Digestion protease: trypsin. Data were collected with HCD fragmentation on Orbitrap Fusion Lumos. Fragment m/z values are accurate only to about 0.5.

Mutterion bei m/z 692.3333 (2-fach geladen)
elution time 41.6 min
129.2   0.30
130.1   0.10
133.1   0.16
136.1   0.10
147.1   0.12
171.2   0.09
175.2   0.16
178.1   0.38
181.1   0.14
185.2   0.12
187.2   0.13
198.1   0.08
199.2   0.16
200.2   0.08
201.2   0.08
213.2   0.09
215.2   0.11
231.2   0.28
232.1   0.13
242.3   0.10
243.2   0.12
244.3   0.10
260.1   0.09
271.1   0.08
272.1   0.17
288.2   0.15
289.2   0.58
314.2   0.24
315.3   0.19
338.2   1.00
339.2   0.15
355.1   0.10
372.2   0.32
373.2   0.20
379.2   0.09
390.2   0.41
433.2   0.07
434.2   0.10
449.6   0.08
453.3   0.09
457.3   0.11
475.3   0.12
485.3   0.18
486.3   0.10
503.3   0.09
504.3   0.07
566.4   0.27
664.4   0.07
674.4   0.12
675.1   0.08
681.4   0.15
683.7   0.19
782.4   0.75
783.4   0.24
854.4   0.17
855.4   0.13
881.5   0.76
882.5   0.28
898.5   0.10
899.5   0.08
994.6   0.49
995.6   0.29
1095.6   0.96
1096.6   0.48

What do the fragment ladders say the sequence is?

Precursor m/z = 692.3333, charge = 2+, neutral mass = 1382.652 Da.

y fragments, read from the C-terminus, starting with one water and one proton (19.018):
y1 175.2: +156.2 = R
y2 338.2: +163.0 = Y
y3 453.3: +115.1 = D
y4 566.4: +113.1 = L/I
y5 681.4: +115.0 = D
y6 782.4: +101.0 = T
y7 881.5: +99.1 = V
y8 994.6: +113.1 = L/I
y9 1095.6: +101.0 = T
Whole peptide (MH+) minus the last y ion: 288.1 = a gap that could be C(+57.02) + K/Q

b series, N-terminal residue first, counted from a proton (1.007):
b2 289.2: +288.2 = a gap that could be C(+57.02) + K/Q
b3 390.2: +101.0 = T
b4 503.3: +113.1 = L/I

Sequence with mass gaps: <288.2>TLVTDLDYR. Each L may be isoleucine.

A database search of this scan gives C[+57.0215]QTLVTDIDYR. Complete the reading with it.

Gap 288.2 -> C[+57.0215]Q (288.089)
Calculated mass 1382.650 Da; observed 1382.652 Da.

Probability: 99%
Peak identities: y2+ at 338.2; y9+ at 1095.6; y7+ at 881.5; y6+ at 782.4; b2+ at 289.2; y8+ at 994.6; y9+ isotope at 1096.6; b3+ at 390.2; b3-H2O+ at 372.2; y8+ isotope at 995.6; y7+ isotope at 882.5; y4+ at 566.4; y6+ isotope at 783.4; b4-H2O+ at 485.3; b2-NH3+ at 272.1; y1+ at 175.2; a1+ at 133.1; y5+ at 681.4; a4+ at 475.3; Imm-Y at 136.1; b4+ at 503.3; y3+ at 453.3; b2-H2O+ at 271.1; y5-NH3+ at 664.4